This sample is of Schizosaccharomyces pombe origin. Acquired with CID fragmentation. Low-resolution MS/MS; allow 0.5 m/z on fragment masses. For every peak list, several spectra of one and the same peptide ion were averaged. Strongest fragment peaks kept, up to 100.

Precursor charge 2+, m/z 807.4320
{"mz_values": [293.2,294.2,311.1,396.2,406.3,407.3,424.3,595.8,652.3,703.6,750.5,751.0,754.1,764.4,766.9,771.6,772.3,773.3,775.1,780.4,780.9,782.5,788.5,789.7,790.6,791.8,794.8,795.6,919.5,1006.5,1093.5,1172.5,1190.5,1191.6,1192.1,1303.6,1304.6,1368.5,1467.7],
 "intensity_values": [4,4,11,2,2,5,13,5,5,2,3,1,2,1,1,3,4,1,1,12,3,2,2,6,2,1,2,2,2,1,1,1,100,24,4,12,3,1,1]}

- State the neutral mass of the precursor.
  The expression (m/z − 1.00728) × 2 evaluates to 1612.849 Da.

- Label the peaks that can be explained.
  m/z 919.5: y8
m/z 1190.5: y11
m/z 595.8: y11++
m/z 1303.6: y12
m/z 652.3: y12++
m/z 750.5: y14++
m/z 311.1: b3
m/z 424.3: b4
m/z 1467.7: b14
m/z 1172.5: y11-H2O
m/z 293.2: b3-H2O
m/z 294.2: b3-NH3
m/z 407.3: b4-NH3
m/z 1191.6: y11 isotope
m/z 1304.6: y12 isotope

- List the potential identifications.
  1. NPVIPSSSEAC[Carbamidomethyl]LIVK (near certain)

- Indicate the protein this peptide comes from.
  Putative ribosome biogenesis protein C8F11.04 (SPAC8F11.04, Q9UT32), residues 78 to 92.

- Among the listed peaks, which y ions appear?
  y8, y11, y12 and y14.

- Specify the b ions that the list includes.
  b3, b4 and b14.